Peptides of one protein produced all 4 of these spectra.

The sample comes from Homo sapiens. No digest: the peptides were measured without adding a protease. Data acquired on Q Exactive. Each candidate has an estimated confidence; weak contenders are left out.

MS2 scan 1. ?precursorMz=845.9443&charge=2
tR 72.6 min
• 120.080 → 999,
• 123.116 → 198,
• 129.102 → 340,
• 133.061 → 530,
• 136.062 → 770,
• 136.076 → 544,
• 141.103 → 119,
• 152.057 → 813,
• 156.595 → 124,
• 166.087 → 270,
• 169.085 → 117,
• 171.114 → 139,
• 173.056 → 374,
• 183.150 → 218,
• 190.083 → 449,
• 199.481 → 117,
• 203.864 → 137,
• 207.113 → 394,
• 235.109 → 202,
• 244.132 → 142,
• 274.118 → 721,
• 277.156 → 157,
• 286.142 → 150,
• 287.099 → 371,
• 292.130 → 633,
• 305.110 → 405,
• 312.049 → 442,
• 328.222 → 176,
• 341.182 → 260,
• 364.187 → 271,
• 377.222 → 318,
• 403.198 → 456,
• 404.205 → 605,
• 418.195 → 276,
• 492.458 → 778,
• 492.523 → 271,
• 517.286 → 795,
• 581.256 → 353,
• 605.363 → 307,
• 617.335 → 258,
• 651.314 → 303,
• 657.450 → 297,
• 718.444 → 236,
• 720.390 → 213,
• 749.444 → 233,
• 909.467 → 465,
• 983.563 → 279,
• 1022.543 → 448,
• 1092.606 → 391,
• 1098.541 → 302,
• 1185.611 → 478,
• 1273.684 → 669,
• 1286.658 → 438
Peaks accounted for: immonium F 120.080; y1 133.061; immonium Y 136.076; GL internal 171.114; y2-NH3 173.056; y2 190.083; a2 207.113; b2 235.109; b3-H2O 274.118; YL internal 277.156; LDG internal 286.142; y3-H2O 287.099; b3 292.130; y3 305.110; SLY internal 364.187; y4 418.195; y5 581.256; b6-H2O 651.314; y8 909.467; y9 1022.543; b10-H2O 1092.606; y10 1185.611; b11 1273.684; y11 1286.658
Putative peptide: FSGLTYLKSLYLDGN
Reliability: 99%

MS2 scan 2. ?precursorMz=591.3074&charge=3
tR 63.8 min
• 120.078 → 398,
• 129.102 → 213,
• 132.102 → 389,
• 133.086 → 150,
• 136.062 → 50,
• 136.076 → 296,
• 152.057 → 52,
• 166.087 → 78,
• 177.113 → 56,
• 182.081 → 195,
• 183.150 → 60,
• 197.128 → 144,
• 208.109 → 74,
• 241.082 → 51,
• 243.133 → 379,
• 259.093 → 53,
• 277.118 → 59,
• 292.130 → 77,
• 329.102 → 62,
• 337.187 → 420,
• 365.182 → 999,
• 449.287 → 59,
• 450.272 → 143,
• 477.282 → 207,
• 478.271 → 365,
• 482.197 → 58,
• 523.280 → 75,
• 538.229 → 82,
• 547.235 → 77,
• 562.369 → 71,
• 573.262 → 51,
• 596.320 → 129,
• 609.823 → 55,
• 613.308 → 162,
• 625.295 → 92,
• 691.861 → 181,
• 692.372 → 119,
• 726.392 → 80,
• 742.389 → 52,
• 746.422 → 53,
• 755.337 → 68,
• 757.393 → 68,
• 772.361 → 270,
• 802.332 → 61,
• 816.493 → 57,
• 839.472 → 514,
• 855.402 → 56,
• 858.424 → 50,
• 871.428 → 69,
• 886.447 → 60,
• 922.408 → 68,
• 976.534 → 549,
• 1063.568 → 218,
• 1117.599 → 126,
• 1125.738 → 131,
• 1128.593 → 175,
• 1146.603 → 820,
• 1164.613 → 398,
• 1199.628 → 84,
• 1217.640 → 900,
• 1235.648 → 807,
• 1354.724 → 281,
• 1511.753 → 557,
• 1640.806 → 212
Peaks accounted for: immonium F 120.078; y1 132.102; EE-H2O internal 241.082; y2-H2O 243.133; EE internal 259.093; FE internal 277.118; b9-H2O++ 523.280; b11-NH3++ 609.823; b5 613.308; b12++ 691.861; b6 726.392; b7 839.472; precursor++ 886.447; b8 976.534; b9 1063.568; b10-H2O 1146.603; b10 1164.613; b11-H2O 1217.640; b11 1235.648; b13 1511.753; b14 1640.806
Putative peptide: NNRLDLLHSTAFEEL
Reliability: 99%

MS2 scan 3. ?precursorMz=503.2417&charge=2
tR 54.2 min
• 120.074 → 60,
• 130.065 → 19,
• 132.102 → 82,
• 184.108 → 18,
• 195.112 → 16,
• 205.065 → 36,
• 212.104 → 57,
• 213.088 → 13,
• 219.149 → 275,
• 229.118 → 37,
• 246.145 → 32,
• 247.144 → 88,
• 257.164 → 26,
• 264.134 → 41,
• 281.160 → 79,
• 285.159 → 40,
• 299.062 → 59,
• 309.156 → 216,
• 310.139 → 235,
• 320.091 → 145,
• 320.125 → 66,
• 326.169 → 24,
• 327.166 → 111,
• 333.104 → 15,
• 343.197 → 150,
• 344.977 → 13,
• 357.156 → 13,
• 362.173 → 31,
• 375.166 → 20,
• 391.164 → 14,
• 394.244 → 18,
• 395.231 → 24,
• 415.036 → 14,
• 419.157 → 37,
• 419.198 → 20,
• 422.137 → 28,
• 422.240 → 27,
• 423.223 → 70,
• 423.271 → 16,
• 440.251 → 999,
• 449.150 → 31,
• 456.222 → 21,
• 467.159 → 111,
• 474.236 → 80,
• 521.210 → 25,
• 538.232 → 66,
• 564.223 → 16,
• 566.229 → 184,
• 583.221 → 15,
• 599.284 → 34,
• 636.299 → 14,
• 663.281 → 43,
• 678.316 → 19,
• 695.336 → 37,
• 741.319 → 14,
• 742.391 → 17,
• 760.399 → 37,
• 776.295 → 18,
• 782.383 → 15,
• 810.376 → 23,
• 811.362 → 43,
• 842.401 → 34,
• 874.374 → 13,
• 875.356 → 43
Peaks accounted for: y1 132.102; PN-CO internal 184.108; PP internal 195.112; GM[+15.9949] internal 205.065; PN internal 212.104; a2 219.149; y2-NH3 229.118; y2 246.145; b2 247.144; PPN internal 309.156; DGM[+15.9949] internal 320.091; FDG internal 320.125; y3-NH3 326.169; y3 343.197; b3 362.173; y4-H2O 422.240; y4-NH3 423.223; y4 440.251; FDGM[+15.9949] internal 467.159; a5 538.232; b5 566.229; b6-CH4SO 599.284; b6 663.281; y7-CH4SO 695.336; y7-H2O 741.319; b8-CH4SO 810.376; y8-CH4SO 842.401; b8 874.374
Putative peptide: VFDGM[+15.9949]PPNL
Reliability: 99%

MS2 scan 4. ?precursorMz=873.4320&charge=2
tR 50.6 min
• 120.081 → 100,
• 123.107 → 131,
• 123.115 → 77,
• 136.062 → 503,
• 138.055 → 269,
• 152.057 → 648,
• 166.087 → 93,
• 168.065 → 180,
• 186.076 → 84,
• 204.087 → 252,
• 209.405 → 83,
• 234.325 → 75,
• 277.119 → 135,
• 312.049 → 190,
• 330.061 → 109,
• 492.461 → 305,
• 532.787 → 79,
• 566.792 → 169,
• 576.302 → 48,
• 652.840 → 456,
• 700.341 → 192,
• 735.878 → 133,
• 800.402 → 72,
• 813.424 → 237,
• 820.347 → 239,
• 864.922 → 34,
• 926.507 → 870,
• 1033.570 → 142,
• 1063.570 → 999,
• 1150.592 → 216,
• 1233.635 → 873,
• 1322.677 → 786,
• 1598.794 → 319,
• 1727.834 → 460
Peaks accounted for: immonium F 120.081; FE internal 277.119; b10-H2O++ 566.792; b12-H2O++ 652.840; b6 700.341; b7 813.424; y7 820.347; precursor-NH3++ 864.922; b8 926.507; b9 1063.570; b10 1150.592; b11-H2O 1233.635; b12 1322.677; b14 1598.794
Putative peptide: SNNRLDLLHSTAFEE
Reliability: 99%

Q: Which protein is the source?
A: Toll-like receptor 7 (TLR7, Q9NYK1).

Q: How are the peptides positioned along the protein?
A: FSGLTYLKSLYLDGN (123-137), SNNRLDLLHSTAFEE (550-564), NNRLDLLHSTAFEEL (551-565), VFDGMPPNL (669-677).

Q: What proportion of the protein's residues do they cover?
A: Covered residues: 40/1049 (4%).